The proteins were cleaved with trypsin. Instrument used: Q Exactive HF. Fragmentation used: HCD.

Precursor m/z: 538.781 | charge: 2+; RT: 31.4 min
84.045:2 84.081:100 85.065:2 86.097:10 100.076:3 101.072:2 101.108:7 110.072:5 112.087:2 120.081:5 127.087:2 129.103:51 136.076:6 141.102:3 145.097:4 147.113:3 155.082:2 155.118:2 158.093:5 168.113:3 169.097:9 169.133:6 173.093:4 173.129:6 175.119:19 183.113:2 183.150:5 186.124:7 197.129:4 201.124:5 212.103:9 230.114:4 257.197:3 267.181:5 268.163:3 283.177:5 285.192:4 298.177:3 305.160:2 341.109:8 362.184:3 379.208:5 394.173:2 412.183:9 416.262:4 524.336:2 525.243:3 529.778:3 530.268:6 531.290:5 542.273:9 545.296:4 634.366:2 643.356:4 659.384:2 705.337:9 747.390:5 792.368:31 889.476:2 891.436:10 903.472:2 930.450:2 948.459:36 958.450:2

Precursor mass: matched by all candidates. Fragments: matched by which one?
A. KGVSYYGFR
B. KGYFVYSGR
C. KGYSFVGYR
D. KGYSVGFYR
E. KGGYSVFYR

A; KGVSYYGFR.

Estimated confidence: 0.99
Explained peaks: y1 at 175.119; y3 at 379.208; y4 at 542.273; y5 at 705.337; y6 at 792.368; y7 at 891.436; y8 at 948.459; b2 at 186.124; b3 at 285.192; y1-NH3 at 158.093; y2-NH3 at 305.160; y3-NH3 at 362.184; y4-NH3 at 525.243; y8-H2O at 930.450; b2-H2O at 168.113; b2-NH3 at 169.097; b3-H2O at 267.181; b3-NH3 at 268.163; a1 at 101.108; a3 at 257.197; precursor-H2O++ at 529.778; precursor-NH3++ at 530.268; imm. K-NH3 at 84.081; imm. R-NH3 at 112.087; imm. F at 120.081; imm. Y at 136.076
Further peaks fit a co-eluting peptide: AGTVPVTVTEKDGALR (3+), giving b3 at 230.114; y4 at 416.262; y5 at 531.290; y6 at 659.384; y8 at 889.476